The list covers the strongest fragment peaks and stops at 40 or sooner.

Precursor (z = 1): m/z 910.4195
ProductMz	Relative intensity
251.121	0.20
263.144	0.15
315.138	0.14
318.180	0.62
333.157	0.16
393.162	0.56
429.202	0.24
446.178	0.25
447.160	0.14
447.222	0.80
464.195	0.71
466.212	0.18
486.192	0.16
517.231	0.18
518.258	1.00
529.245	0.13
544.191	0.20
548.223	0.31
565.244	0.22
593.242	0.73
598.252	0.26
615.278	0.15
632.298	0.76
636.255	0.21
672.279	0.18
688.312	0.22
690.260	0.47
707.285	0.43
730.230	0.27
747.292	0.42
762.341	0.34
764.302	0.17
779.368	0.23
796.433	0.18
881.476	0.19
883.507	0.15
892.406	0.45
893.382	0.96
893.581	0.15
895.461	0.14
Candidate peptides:
1. MFNAENGK [near certain]
Modified residues: none; Formula: C38H59N11O13S; Precursor error: +11.8 ppm; Intensity explained: 75%; Cleavages seen: 7 of 7; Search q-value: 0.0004; Neutral mass: 909.412 Da; Order taken from the database: none
Ions assigned: a_2 = 251.121 | y_3 = 318.180 | internal FNA = 333.157 | b_3 = 393.162 | y_4-H2O = 429.202 | b_4-H2O = 446.178 | b_4-NH3 = 447.160 | y_4 = 447.222 | b_4 = 464.195 | y_5 = 518.258 | a_5 = 565.244 | b_5 = 593.242 | y_6-NH3 = 615.278 | y_6 = 632.298 | b_6-NH3 = 690.260 | b_6 = 707.285 | b_7-NH3 = 747.292 | y_7-NH3 = 762.341 | b_7 = 764.302 | y_7 = 779.368 | parent-H2O = 892.406 | parent-NH3 = 893.382

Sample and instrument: The sample under study is from Homo sapiens. The study asks how interferon-alpha changes the HLA class I peptide repertoire presented by pancreatic beta cells, relevant to type 1 diabetes. This dataset holds the validation arm: HLA-I-bound peptides eluted from untreated primary human islet preparations from two non-diabetic donors, each injected twice. Recorded for this sample: material: pancreatic islets; clinical group: non-diabetic donor; treatment: none (untreated); extract: HLA class I-bound peptides (W6/32 immunoprecipitation). No protease was used to prepare these peptides. Data acquired on timsTOF SCP.